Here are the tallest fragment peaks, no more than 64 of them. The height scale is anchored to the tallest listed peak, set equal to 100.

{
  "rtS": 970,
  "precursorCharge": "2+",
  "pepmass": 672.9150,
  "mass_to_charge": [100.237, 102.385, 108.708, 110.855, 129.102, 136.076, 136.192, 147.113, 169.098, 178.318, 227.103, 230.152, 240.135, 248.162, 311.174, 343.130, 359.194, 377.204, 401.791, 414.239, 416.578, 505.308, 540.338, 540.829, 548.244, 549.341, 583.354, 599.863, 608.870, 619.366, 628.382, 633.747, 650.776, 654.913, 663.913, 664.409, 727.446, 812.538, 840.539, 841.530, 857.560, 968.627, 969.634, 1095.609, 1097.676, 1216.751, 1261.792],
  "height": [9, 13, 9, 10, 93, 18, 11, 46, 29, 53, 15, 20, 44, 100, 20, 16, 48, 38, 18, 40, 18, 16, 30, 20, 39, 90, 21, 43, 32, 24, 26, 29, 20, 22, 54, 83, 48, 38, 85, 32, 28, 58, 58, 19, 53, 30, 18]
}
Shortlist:
- RLVTTGVLKQ(deam)TK | firm, 99%
Elemental formula: C59H109N17O18
Calculated mass: 1343.8137 Da
Error: +1.3 ppm
Backbone bonds with an ion: 6 of 11
Species: Homo sapiens
Measured neutral mass: 1343.815 Da
Peak annotations:
m/z 129.10: y1-H2O
m/z 147.11: y1
m/z 230.15: y2-H2O
m/z 248.16: y2
m/z 359.19: y3-H2O
m/z 377.20: y3
m/z 505.31: y4
m/z 540.34: b10-H2O++
m/z 540.83: b10-NH3++
m/z 549.34: b10++
m/z 599.86: b11++
m/z 628.38: b6
m/z 663.91: p-H2O++
m/z 664.41: p-NH3++
m/z 727.45: b7
m/z 812.54: a8
m/z 840.54: b8
m/z 968.63: b9
m/z 969.63: b9 isotope
m/z 1097.68: b10

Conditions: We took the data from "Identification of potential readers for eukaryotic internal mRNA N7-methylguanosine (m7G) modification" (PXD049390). Derived from Homo sapiens. Conditions of this sample: strain: HepG2; material: cell lysate; extract: biotinylated RNA probe streptavidin pull-down; fraction: gel band 07. Digestion was done with trypsin. Data were collected on Orbitrap Fusion Lumos.